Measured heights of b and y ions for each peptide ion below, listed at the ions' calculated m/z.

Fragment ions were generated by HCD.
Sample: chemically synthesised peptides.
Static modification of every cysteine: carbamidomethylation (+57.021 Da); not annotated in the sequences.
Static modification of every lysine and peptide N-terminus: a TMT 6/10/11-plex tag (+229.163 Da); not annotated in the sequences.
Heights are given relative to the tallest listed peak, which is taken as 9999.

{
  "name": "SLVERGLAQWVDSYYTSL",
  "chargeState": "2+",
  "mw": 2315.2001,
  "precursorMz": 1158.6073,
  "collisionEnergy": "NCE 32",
  "MZ": [792.441, 835.957, 917.488, 999.020, 685.393, 1049.544, 734.927, 219.134, 1093.060, 430.286, 317.202, 592.353, 658.397, 320.182, 529.355, 1055.641, 1183.700, 1583.874, 814.498, 984.604, 1468.847, 483.245, 132.102, 871.520],
  "I": [9999, 4699, 4299, 3100, 1700, 1700, 1300, 1100, 1100, 900, 800, 800, 800, 700, 700, 600, 600, 500, 400, 400, 400, 300, 200, 200],
  "label": ["b12^2", "b13^2", "b14^2", "b15^2", "b10^2", "b16^2", "b11^2", "y2", "b17^2", "b2", "b1", "b9^2", "b4", "y3", "b3", "b8", "b9", "b12", "b5", "b7", "b11", "y4", "y1", "b6"]
}

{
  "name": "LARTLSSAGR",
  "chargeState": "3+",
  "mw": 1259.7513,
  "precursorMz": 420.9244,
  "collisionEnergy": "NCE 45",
  "MZ": [343.254, 477.242, 414.291, 390.210, 590.326, 175.119, 303.178, 285.700, 691.373, 232.140],
  "I": [9999, 6767, 6464, 4748, 4748, 3940, 2827, 2424, 2121, 1212],
  "label": ["b1", "y5", "b2", "y4", "y6", "y1", "y3", "b3^2", "y7", "y2"]
}

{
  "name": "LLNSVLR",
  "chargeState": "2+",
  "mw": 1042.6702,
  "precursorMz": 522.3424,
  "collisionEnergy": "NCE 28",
  "MZ": [175.119, 343.254, 756.482, 657.413, 701.430, 456.338, 588.346, 288.203, 570.381, 869.566, 474.303],
  "I": [9999, 1999, 1800, 900, 900, 700, 400, 300, 300, 300, 200],
  "label": ["y1", "b1", "b5", "b4", "y6", "b2", "y5", "y2", "b3", "b6", "y4"]
}